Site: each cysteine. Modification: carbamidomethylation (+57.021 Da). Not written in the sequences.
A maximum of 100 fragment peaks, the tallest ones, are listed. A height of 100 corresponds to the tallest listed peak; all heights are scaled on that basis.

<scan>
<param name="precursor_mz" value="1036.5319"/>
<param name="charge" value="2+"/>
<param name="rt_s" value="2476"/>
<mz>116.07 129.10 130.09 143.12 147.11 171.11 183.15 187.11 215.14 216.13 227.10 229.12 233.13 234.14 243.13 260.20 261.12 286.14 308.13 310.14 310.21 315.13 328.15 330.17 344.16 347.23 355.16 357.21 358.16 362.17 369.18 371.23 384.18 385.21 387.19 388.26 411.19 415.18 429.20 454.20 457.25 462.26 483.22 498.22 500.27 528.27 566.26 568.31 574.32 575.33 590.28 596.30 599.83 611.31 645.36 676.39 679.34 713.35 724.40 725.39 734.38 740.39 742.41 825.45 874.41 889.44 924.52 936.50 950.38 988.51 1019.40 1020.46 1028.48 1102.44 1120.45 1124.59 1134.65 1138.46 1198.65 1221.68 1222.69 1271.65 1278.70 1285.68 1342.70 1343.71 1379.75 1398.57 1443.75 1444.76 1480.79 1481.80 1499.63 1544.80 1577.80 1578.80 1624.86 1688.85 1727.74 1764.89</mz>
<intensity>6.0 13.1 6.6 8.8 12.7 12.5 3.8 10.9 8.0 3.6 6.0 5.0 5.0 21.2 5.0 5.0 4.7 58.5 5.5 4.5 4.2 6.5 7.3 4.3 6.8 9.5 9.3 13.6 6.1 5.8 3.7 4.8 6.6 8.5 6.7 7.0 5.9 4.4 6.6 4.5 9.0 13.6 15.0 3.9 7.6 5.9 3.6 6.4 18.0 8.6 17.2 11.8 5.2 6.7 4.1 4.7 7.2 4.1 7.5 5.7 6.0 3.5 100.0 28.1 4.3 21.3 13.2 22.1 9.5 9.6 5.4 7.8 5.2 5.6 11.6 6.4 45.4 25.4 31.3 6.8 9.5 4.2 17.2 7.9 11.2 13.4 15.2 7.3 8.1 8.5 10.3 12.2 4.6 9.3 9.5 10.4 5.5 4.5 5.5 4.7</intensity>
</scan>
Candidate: GLDVE(+14.02)TTGSPIVM(+15.99)PAGEQIK (prob. 90%)
Formula: C89H150N22O32S
Monoisotopic mass: 2071.0507 Da
Share of listed intensity explained: 63%
Backbone bonds with an ion: 16 of 19
From protein: ATP synthase subunit beta (atpD, A0A0H5B424)
Protein positions: 75-94
Taxon: Prevotella intermedia
Measured neutral mass: 2071.049 Da
Stretches of unproven order: G1-L2, P10-I11, G16-E17
Assignments: y7 at 742.41, b3 at 286.14, y11-CH4SO at 1134.65, y11 at 1198.65, y8-CH4SO at 825.45, y8 at 889.44, y5 at 574.32, y13-CH4SO at 1278.70, y14-CH4SO at 1379.75, PAGEQ internal at 483.22, a4 at 357.21, y13 isotope at 1343.71, y9-CH4SO at 924.52, y1-H2O at 129.10, y1 at 147.11, b2 at 171.11, y15-CH4SO isotope at 1481.80, PAGEQI internal at 596.30, y13 at 1342.70, y15-CH4SO at 1480.79, y9 at 988.51, y12-CH4SO isotope at 1222.69, PAGE internal at 355.16, y15 at 1544.80, PIVM(+15.99) internal at 457.25, a2 at 143.12, b4 at 385.21, y14 isotope at 1444.76, y14 at 1443.75, y12 at 1285.68, y4-NH3 at 500.27, y7-H2O at 724.40, y3 at 388.26, VM(+15.99)P internal at 344.16, y12-CH4SO at 1221.68, b6-H2O at 611.31, y1-NH3 at 130.09, GEQ internal at 315.13, DVE(+14.02) internal at 358.16, b5 at 528.27, y7-NH3 at 725.39, y11++ at 599.83, y2 at 260.20, y3-NH3 at 371.23, b9 at 874.41, PIV internal at 310.21, y6 at 645.36

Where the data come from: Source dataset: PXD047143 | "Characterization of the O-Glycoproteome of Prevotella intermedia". Material from Prevotella intermedia ATCC 25611 = DSM 20706 was analysed. The sample: strain: ATCC 25611. Proteins were cut into peptides with trypsin. Spectrometer: Orbitrap Fusion Lumos.